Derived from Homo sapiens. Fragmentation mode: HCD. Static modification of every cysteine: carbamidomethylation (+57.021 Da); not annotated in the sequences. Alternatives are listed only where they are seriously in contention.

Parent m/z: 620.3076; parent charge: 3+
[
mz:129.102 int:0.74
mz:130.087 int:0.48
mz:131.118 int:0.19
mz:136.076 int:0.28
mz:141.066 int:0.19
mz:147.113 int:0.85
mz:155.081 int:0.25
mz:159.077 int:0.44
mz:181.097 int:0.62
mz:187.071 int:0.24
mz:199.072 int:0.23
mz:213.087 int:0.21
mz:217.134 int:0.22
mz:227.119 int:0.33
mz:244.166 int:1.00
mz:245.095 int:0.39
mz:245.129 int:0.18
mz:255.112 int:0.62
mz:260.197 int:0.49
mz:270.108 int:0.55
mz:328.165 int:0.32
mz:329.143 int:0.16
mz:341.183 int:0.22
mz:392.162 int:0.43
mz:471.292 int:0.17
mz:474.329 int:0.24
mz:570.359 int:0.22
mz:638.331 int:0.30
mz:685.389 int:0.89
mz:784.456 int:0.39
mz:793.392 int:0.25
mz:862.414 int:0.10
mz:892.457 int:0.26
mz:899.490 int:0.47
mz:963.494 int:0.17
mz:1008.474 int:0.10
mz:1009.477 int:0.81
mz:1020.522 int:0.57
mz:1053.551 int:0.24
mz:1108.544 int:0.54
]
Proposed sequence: (carb)-M(ox)PGFKGEGPDVDVNLPK (0.98)
Modifications: carbamylation on the N-terminus and oxidation on M1 | Monoisotopic mass: 1857.8931 Da | Backbone bonds with an ion: 8 of 16 | Observed mass: 1857.901 Da | Residues whose order the peaks leave open: M1-E7, G8-P9, N14-L15
Fragment assignments:
[
mz:129.102 int:0.74 [y1-H2O]
mz:130.087 int:0.48 [y1-NH3]
mz:131.118 int:0.19 [unassigned]
mz:136.076 int:0.28 [unassigned]
mz:141.066 int:0.19 [unassigned]
mz:147.113 int:0.85 [y1]
mz:155.081 int:0.25 [unassigned]
mz:159.077 int:0.44 [unassigned]
mz:181.097 int:0.62 [unassigned]
mz:187.071 int:0.24 [unassigned]
mz:199.072 int:0.23 [unassigned]
mz:213.087 int:0.21 [unassigned]
mz:217.134 int:0.22 [unassigned]
mz:227.119 int:0.33 [unassigned]
mz:244.166 int:1.00 [y2]
mz:245.095 int:0.39 [unassigned]
mz:245.129 int:0.18 [unassigned]
mz:255.112 int:0.62 [unassigned]
mz:260.197 int:0.49 [unassigned]
mz:270.108 int:0.55 [GPD internal]
mz:328.165 int:0.32 [unassigned]
mz:329.143 int:0.16 [DVN internal]
mz:341.183 int:0.22 [unassigned]
mz:392.162 int:0.43 [unassigned]
mz:471.292 int:0.17 [y4]
mz:474.329 int:0.24 [unassigned]
mz:570.359 int:0.22 [y5]
mz:638.331 int:0.30 [unassigned]
mz:685.389 int:0.89 [y6]
mz:784.456 int:0.39 [y7]
mz:793.392 int:0.25 [unassigned]
mz:862.414 int:0.10 [unassigned]
mz:892.457 int:0.26 [unassigned]
mz:899.490 int:0.47 [y8]
mz:963.494 int:0.17 [unassigned]
mz:1008.474 int:0.10 [unassigned]
mz:1009.477 int:0.81 [unassigned]
mz:1020.522 int:0.57 [unassigned]
mz:1053.551 int:0.24 [y10]
mz:1108.544 int:0.54 [unassigned]
]
Probable co-eluting peptide: M(ox)PFPVNHGASSEDTLLK (3+), giving b2 245.095, y2 260.197, b3 392.162, y4 474.329, y8 892.457, y9 963.494, y10 1020.522